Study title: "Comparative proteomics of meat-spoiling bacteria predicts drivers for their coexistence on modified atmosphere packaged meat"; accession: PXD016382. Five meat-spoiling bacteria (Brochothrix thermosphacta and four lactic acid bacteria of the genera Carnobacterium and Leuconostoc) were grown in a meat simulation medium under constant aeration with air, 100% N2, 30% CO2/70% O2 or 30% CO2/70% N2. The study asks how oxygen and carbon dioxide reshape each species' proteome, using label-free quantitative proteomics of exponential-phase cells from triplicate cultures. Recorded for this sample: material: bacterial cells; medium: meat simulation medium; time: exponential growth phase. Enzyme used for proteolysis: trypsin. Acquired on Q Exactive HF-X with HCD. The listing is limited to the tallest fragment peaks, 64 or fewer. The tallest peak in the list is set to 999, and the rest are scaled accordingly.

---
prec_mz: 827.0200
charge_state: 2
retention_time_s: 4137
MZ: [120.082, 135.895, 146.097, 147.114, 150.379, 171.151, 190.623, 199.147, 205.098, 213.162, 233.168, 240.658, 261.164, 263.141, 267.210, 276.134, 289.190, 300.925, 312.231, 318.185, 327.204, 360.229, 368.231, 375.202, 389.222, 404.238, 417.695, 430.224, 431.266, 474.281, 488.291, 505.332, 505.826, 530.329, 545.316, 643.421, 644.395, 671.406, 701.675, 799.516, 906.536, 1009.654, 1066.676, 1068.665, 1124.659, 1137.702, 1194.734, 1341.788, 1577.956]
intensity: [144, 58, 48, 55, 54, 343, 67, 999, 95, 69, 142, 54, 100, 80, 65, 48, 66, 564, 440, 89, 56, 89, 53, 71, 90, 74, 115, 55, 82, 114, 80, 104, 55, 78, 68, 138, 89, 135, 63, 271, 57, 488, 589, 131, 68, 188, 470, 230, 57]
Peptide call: VVIFGAGPIGVLVAAAAK
ID confidence: confident
PTMs: none; Precursor mass error: +13.9 ppm; Bonds covered: 13 of 17; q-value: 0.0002
Fragment annotation:
imm F	120.082
y1	147.114
a2	171.151
b2	199.147
int FG	205.098
int VI	213.162
int IF-CO	233.168
int IF	261.164
y3	289.190
b3	312.231
int IFG	318.185
y4	360.229
int IFGA	389.222
y5	431.266
y11²⁺	505.332
y6	530.329
y7	643.421
y15²⁺	671.406
y9	799.516
y11	1009.654
y12	1066.676
y13	1137.702
y14	1194.734